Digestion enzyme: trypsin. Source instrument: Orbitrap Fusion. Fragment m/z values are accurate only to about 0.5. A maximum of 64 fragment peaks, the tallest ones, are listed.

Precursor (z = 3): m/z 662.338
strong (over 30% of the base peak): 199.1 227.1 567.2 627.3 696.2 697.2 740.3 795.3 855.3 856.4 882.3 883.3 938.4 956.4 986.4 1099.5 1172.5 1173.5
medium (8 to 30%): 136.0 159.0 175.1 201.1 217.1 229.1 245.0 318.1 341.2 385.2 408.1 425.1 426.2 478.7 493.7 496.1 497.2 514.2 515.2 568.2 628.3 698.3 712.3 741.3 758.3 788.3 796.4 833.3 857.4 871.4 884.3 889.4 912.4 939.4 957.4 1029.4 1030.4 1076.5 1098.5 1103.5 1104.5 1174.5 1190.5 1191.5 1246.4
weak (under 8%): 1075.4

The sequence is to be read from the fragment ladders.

Precursor record: m/z 662.338 | charge 3+ | neutral mass 1983.992 Da.

y series, read from the C-terminus, beginning at water plus a proton (19.018):
y1 175.1: +156.1 = R
y3 425.1: +250.0 = maybe H + L/I, or S + Y; order not shown
y4 496.1: +71.0 = A
y5 567.2: +71.1 = A
y6 696.2: +129.0 = E
y7 795.3: +99.1 = V
y8 882.3: +87.0 = S
y9 1029.4: +147.1 = F
MH+ minus the last y ion: 955.6 = residues not identified by this step

Take a proton (1.007) as the start and read the b series from the N-terminus:
b? 385.2: +384.2 = residues not identified by this step
b? 514.2: +129.0 = E
b? 627.3: +113.1 = L/I
b? 740.3: +113.0 = L/I
b? 855.3: +115.0 = D
b? 956.4: +101.1 = T
b? 1103.5: +147.1 = F
b? 1190.5: +87.0 = S

Reading, N- to C-terminus: (384.2 Da)ELLDTFSVEAA(250.0 Da)R (unresolved stretches are given as masses). Each L may be isoleucine.

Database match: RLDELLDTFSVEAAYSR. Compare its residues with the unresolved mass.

- RLD: calculated 384.212, observed 384.2
- YS: calculated 250.095, observed 250.0
Whole peptide: calculated 1983.990 Da, measured 1983.992.

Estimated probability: 99%
Peak identities:
imm Y	136.0
y1	175.1
y2-NH3	245.0
b3	385.2
y3-NH3	408.1
y3	425.1
b8(2+)	478.7
y4	496.1
b4	514.2
y5	567.2
y5 M+1	568.2
b5	627.3
b5 M+1	628.3
y6	696.2
y6 M+1	697.2
a6	712.3
b6	740.3
b6 M+1	741.3
y7	795.3
y7 M+1	796.4
b7	855.3
y8	882.3
y8 M+1	883.3
b8-H2O	938.4
b8-H2O M+1	939.4
b8	956.4
b8 M+1	957.4
y9	1029.4
a9	1075.4
b9	1103.5
b9 M+1	1104.5
b10-H2O	1172.5
b10	1190.5